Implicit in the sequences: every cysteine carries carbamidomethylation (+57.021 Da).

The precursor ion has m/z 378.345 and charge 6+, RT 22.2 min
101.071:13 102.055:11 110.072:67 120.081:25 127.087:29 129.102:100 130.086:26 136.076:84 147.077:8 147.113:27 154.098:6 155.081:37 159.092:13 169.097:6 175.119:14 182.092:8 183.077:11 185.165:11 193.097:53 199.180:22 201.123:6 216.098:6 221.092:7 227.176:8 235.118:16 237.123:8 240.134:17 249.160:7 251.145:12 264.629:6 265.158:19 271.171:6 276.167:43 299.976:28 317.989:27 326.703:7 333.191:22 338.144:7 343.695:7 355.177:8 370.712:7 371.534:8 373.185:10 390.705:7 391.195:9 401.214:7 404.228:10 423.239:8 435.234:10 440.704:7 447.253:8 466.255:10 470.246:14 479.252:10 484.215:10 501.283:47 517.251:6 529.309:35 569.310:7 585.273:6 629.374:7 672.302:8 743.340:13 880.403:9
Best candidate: GYLGPPHQGPPM[Oxidation]HHASGHDTR - 0.90
Share of listed intensity explained: 34% | Backbone bonds with an ion: 9 of 20 | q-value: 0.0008 | Organism: Homo sapiens | Precursor neutral mass: 2264.026 Da
Peaks accounted for: Q immonium at 101.07 | H immonium at 110.07 | Y immonium at 136.08 | y1 at 175.12 | a2 at 193.10 | int. ASG at 216.10 | b2 at 221.09 | y4²⁺ at 264.63 | y2 at 276.17 | b4-H2O at 373.19 | b4 at 391.20 | y8²⁺ at 440.70 | b5-H2O at 470.25 | int. PPHQG at 517.25 | y5 at 585.27 | y6 at 672.30 | y7 at 743.34 | y8 at 880.40

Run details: Source species: Homo sapiens. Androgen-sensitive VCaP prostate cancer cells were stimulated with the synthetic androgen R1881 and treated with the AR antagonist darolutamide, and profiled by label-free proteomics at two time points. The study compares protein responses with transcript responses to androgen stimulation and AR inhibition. Experimental condition: strain: VCaP; material: prostate cancer cell line. The digestion used trypsin. Acquisition details: instrument Q Exactive Plus, fragmentation HCD.